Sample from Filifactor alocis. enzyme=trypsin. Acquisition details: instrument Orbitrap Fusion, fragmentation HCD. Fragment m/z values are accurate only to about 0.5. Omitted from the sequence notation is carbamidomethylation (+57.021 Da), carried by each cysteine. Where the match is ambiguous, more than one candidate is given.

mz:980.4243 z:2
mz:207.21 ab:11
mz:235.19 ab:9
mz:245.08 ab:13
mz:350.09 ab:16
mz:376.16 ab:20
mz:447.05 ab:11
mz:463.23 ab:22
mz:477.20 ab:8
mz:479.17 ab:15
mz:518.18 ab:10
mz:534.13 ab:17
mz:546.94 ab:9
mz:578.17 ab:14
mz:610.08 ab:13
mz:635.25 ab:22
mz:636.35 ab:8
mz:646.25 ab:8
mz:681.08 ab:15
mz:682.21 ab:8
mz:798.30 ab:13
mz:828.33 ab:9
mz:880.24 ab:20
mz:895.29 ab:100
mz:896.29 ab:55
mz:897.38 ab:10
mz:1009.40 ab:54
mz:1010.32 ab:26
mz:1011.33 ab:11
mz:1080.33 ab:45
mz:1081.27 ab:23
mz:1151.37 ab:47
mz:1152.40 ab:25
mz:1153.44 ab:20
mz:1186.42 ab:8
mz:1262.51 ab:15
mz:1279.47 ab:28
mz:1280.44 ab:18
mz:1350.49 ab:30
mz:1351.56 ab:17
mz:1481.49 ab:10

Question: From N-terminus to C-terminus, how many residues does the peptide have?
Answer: 19 residues long.

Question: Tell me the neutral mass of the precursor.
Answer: Result 1958.834 Da; calc: (m/z − 1.00728) × 2.

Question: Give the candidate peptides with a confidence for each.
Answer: AYDEMAQAANPYGDGTASK
Chance of being right: 0.99
Close rivals: none close

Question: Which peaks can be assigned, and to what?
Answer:
463.23 → y5
578.17 → y6 +D
635.25 → y7 +G
798.30 → y8 +Y
895.29 → y9 +P
1009.40 → y10 +N
1080.33 → y11 +A
1151.37 → y12 +A
1279.47 → y13 +Q
1350.49 → y14 +A
1481.49 → y15 +M
235.19 → b2 +AY
350.09 → b3 +D
479.17 → b4 +E
610.08 → b5 +M
681.08 → b6 +A
880.24 → b8 +QA
1262.51 → y13-NH3
636.35 → y7 M+1
682.21 → b6 M+1
896.29 → y9 M+1
1010.32 → y10 M+1
1081.27 → y11 M+1
1152.40 → y12 M+1
1280.44 → y13 M+1
1351.56 → y14 M+1

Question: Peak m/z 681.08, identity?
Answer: m/z 681.08, ion b6, the first 6 residues (AYDEMA), charge 1+.

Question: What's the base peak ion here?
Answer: m/z 895.29 is assigned as y9, that is, the last 9 residues (PYGDGTASK), charge 1+.